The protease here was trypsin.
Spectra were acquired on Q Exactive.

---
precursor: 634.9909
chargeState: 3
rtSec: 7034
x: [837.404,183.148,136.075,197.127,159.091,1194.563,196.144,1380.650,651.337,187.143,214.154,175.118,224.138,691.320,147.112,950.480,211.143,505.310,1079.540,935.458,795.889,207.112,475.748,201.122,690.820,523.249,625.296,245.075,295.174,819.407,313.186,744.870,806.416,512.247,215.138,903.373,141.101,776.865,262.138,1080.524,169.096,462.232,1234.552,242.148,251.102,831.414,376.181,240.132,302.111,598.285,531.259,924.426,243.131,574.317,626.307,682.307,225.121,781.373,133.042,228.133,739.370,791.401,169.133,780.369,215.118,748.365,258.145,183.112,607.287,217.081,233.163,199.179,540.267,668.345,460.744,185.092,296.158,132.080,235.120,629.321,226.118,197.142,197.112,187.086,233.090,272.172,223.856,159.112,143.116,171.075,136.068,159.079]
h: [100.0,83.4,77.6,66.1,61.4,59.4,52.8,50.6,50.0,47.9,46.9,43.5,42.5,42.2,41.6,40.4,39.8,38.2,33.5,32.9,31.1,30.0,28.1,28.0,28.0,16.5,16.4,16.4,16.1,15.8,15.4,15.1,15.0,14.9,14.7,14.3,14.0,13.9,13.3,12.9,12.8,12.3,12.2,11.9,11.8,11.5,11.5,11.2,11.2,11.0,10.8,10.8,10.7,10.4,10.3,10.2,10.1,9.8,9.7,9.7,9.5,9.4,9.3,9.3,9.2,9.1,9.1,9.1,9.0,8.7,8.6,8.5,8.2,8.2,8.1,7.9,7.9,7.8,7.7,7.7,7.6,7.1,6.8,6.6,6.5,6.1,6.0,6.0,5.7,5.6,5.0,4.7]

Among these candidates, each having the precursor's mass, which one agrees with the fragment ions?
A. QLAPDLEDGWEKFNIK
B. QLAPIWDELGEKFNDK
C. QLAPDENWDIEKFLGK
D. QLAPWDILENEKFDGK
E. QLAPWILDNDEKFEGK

Answer: B
A count of matched b and y ions gives 5 for A, 17 for B, 6 for C, 8 for D and 6 for E.

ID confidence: 99%
What each peak is:
- y7, 837.404
- internal PI-CO, 183.148
- imm W, 159.091
- y10, 1194.563
- y11, 1380.650
- y5, 651.337
- a2, 214.154
- b2-H2O, 224.138
- y11++ 13C, 691.320
- y1, 147.112
- y8, 950.480
- internal PI, 211.143
- b5-H2O, 505.310
- y9, 1079.540
- b8-H2O, 935.458
- y13++, 795.889
- y8++, 475.748
- y11++, 690.820
- y4, 523.249
- internal DE, 245.075
- b3-H2O, 295.174
- b3, 313.186
- b7-H2O, 806.416
- internal PIWD, 512.247
- internal EL-CO, 215.138
- internal AP-CO, 141.101
- y2, 262.138
- internal AP, 169.096
- internal GEKF, 462.232
- b2, 242.148
- y14++, 831.414
- y3, 376.181
- internal EK-H2O, 240.132
- internal WD, 302.111
- y9-H2O++, 531.259
- internal EL, 243.131
- y11-NH3++, 682.307
- b2-NH3, 225.121
- internal EK, 258.145
- internal DE-CO, 217.081
- y9++, 540.267
- b3-NH3, 296.158
- prec-NH3+++, 629.321